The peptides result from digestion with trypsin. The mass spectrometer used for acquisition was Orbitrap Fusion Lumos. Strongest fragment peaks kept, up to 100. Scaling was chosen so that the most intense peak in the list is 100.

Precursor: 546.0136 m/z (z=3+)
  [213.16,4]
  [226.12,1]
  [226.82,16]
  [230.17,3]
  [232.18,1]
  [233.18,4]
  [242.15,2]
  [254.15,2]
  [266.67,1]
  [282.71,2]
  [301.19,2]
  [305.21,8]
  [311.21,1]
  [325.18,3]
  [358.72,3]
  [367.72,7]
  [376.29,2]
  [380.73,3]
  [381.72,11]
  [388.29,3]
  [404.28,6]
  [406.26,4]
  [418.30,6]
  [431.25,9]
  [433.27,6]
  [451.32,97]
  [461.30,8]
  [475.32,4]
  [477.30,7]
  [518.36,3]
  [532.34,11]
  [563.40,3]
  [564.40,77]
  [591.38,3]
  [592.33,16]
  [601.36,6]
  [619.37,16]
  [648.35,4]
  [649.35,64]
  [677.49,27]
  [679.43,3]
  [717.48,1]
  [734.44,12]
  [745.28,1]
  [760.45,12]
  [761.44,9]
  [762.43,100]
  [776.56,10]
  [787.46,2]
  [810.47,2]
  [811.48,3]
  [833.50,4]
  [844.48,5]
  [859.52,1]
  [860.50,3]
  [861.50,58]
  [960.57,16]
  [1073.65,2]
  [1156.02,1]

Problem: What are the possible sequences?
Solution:
* (tmtpro)-QVLDVAAALK(tmtpro)	very strong, 98%

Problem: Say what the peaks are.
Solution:
  242.15 internal-VAA
  282.71 y2^2
  305.21 intact tag
  433.27 b1
  451.32 y1
  532.34 b2
  564.40 y2
  760.45 b4
  859.52 b5
Likely also present: (tmtpro)-VAGSPAGITALQMDIK(tmtpro) [z=4] - b2 475.32, b4 619.37, y3 679.43, b6 787.46, y4 810.47, b7 844.48